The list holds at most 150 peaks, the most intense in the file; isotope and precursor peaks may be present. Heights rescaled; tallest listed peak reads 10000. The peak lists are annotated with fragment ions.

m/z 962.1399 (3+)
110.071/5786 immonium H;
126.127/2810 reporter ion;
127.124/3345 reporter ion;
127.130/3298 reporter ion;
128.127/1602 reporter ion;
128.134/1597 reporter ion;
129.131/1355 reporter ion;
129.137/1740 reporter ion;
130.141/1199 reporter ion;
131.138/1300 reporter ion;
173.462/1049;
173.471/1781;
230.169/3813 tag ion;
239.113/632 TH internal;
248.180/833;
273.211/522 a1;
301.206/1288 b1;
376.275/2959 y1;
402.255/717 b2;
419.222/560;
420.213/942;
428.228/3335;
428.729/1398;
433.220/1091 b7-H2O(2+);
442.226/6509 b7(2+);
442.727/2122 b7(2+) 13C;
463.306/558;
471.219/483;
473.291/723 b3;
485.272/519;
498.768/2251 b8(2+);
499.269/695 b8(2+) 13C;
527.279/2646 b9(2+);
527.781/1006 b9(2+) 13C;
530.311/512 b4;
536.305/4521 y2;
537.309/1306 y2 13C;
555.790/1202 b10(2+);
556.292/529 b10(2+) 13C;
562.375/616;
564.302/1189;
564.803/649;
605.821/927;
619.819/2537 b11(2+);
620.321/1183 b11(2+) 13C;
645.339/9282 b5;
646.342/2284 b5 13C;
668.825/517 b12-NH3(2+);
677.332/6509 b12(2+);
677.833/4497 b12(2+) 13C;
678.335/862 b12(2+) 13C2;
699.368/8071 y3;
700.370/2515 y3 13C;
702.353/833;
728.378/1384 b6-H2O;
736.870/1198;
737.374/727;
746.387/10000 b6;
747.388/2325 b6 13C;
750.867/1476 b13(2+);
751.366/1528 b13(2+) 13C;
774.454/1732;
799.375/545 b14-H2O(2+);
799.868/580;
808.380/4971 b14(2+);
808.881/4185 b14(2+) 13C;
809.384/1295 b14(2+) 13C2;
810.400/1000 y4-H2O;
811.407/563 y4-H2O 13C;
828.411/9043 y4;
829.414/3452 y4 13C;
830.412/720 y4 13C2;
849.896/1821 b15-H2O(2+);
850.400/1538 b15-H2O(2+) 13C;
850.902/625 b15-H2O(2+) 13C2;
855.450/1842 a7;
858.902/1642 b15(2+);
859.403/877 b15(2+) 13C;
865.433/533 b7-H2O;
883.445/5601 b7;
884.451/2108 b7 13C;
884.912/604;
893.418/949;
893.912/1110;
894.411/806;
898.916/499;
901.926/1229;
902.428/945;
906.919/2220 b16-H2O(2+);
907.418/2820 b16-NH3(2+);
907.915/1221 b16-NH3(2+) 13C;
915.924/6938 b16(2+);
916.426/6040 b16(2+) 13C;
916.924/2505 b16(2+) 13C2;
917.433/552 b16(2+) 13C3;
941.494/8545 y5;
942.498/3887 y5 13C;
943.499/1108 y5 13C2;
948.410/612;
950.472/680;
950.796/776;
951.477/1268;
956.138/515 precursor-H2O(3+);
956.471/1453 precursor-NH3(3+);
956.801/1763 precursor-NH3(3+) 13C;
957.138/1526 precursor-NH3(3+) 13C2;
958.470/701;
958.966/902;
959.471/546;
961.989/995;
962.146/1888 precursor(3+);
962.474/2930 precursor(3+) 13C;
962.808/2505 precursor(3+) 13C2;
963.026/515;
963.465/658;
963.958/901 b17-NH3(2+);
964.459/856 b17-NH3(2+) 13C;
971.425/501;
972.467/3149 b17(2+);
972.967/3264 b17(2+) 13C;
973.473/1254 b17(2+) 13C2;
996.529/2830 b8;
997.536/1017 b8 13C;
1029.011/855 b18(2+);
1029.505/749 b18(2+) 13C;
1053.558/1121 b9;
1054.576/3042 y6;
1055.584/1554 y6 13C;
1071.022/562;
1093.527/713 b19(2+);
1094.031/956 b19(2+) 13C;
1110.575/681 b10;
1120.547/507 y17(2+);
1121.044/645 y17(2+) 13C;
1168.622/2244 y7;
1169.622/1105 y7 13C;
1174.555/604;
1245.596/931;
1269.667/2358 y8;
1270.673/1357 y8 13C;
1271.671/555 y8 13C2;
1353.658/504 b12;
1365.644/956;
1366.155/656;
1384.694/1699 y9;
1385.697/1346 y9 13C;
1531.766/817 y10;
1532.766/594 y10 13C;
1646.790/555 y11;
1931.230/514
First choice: (+229.16)-ATAGDTHLGGQDFDTNLLEYC(+57.02)K(+229.16), 99%
Chemical formula: C119[13C]8H196N30[15N]2O42S
Theoretical neutral mass: 2883.4115 Da
Mass error: -4.7 ppm
Precursor neutral mass: 2883.398 Da
Stretches of unproven order: none

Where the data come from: The biological source of the sample is Thermochaetoides thermophila. Conditions of this sample: strain: CGMCC 3.17990; material: mycelium; medium: CCM medium; time: 3 days growth; temperature: 30, 50 and 55 °C mixed in one TMT set; fraction: 11. Enzymatic digestion was performed using trypsin. MS/MS on Q Exactive Plus, fragmentation by HCD.